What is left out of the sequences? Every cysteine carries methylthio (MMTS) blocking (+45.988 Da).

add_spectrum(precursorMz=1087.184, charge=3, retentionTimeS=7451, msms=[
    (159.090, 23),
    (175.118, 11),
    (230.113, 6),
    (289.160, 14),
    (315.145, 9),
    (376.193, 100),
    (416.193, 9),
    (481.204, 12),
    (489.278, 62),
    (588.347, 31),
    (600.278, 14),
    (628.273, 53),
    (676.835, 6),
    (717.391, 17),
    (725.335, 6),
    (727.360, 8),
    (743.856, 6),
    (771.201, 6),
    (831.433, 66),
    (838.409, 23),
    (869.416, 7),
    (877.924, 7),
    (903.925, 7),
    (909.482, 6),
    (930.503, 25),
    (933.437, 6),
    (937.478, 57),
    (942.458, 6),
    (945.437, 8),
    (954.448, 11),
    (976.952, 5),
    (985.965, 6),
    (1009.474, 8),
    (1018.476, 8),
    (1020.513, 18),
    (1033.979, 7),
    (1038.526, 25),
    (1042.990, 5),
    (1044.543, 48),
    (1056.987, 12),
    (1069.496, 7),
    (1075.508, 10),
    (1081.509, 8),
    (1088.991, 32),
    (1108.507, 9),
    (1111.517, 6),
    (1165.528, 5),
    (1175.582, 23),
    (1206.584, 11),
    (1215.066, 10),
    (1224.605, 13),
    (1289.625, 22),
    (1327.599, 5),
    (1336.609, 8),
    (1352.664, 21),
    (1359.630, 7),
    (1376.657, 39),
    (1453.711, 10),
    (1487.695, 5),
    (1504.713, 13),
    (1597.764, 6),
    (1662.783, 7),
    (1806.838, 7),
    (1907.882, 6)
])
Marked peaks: 376.193 = y3; 831.433 = y7; 489.278 = y4; 937.478 = b8; 628.273 = b5; 1044.543 = y9; 1376.657 = y12; 588.347 = y5; 1038.526 = b9; 930.503 = y8; 838.409 = b7; 159.090 = imm. W; 1175.582 = y10; 1289.625 = y11; 1352.664 = b11; 1020.513 = b9-H2O; 717.391 = y6; 289.160 = y2; 600.278 = a5; 1224.605 = b10; 1504.713 = y13; 481.204 = b4; 954.448 = y18++; 1206.584 = b10-H2O; 175.118 = y1; 1215.066 = b22++; 1453.711 = b12; 315.145 = int(WQ); 416.193 = int(TWQ); 1108.507 = b20++; 945.437 = y18-H2O++; 1336.609 = b24++; 1009.474 = y19-H2O++; 727.360 = b12++; 1018.476 = y19++; 1081.509 = precursor-NH3+++; 1806.838 = y17; 903.925 = y17++; 1662.783 = y15; 1033.979 = b19-H2O++; 869.416 = b16-H2O++; 1359.630 = y12-NH3; 230.113 = int(QT); 1907.882 = y18; 743.856 = y13-H2O++; 676.835 = b11++; 933.437 = b17-H2O++; 1597.764 = b14; 1111.517 = y20++; 942.458 = b17++; 985.965 = b18++; 909.482 = a8; 1042.990 = b19++; 1327.599 = b24-H2O++; 976.952 = b18-H2O++; 1487.695 = y13-NH3; 1165.528 = b21++
Shortlist: {"LDDHFPLVTWQTGSGTQSNMNVNEVISNR": "99%"}
Modified residues: none | Formula: C139H215N41O48S | Theoretical neutral mass: 3258.5364 Da | Matched intensity: 92% | Bonds covered: 22 of 28 | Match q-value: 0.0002 | Protein's organism: Heligmosomoides polygyrus | Precursor neutral mass: 3258.530 Da

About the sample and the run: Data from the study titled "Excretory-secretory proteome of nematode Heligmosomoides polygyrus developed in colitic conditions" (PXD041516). Taxon: Heligmosomoides polygyrus bakeri. L4 larvae collected 6 days post infection, cultured in vitro by sex; excretory-secretory proteins trypsin digested; LC-MS/MS on LTQ Orbitrap Elite (HCD); Mascot search against NCBInr Nematoda. Sample conditions: material: excretory-secretory products; time: L4 stage (6 days post infection). The protease used was trypsin. Instrument = LTQ Orbitrap Elite.